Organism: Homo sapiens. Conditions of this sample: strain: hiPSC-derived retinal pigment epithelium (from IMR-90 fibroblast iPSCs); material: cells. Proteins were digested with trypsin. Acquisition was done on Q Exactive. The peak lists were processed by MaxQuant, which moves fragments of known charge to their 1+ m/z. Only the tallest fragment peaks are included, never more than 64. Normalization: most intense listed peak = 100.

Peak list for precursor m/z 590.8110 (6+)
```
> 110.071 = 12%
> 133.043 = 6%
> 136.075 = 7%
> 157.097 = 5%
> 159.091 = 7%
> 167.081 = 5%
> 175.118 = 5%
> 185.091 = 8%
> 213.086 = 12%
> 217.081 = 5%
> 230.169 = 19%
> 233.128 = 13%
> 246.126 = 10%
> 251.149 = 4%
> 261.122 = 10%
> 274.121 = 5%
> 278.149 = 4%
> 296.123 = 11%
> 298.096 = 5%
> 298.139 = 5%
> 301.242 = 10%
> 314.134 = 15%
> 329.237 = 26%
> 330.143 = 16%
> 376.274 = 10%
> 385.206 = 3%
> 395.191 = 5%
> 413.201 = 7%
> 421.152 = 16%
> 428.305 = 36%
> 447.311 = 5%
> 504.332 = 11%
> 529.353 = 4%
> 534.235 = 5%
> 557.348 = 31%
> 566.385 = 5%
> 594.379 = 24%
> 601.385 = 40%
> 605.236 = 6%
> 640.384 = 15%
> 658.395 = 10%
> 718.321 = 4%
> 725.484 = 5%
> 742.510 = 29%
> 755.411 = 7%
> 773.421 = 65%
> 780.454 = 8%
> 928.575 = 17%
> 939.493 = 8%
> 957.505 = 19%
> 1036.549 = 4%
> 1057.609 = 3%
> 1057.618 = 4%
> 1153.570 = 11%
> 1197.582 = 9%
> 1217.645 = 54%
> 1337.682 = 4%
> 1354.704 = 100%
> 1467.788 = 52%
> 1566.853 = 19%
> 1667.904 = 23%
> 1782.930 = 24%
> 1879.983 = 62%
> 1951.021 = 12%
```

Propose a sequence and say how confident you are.
[+229.1629]-VVETDPSPYC[+57.0215]IVAPDTVIHC[+57.0215]EGEPIK[+229.1629]R - secure

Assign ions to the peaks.
- 110.071: imm. H
- 133.043: imm. C(cam)
- 136.075: imm. Y
- 157.097: internal-PS-CO
- 167.081: internal-PS-H2O
- 175.118: y1
- 185.091: internal-PS
- 213.086: internal-DP
- 217.081: internal-TD
- 230.169: whole tag
- 233.128: internal-PY-CO
- 246.126: internal-C[+57.0215]I-CO
- 251.149: internal-IH
- 261.122: internal-PY
- 274.121: internal-C[+57.0215]I
- 296.123: internal-TDP-H2O
- 298.096: internal-HC[+57.0215]
- 301.242: a1
- 314.134: internal-TDP
- 329.237: b1
- 413.201: internal-PDTV
- 421.152: internal-PYC[+57.0215]
- 428.305: b2
- 529.353: a3
- 534.235: internal-PYC[+57.0215]I
- 557.348: b3
- 605.236: internal-PSPYC[+57.0215]
- 640.384: b4-H2O
- 658.395: b4
- 718.321: internal-PSPYC[+57.0215]I
- 725.484: y4-NH3
- 742.510: y4
- 755.411: b5-H2O
- 773.421: b5
- 928.575: y6
- 939.493: b7-H2O
- 957.505: b7
- 1036.549: b8-H2O
- 1057.618: y7
- 1337.682: y9-NH3
- 1354.704: y9
- 1467.788: y10
- 1566.853: y11
- 1667.904: y12
- 1782.930: y13
- 1879.983: y14
- 1951.021: y15

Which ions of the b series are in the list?
b1, b2, b3, b4, b5 and b7.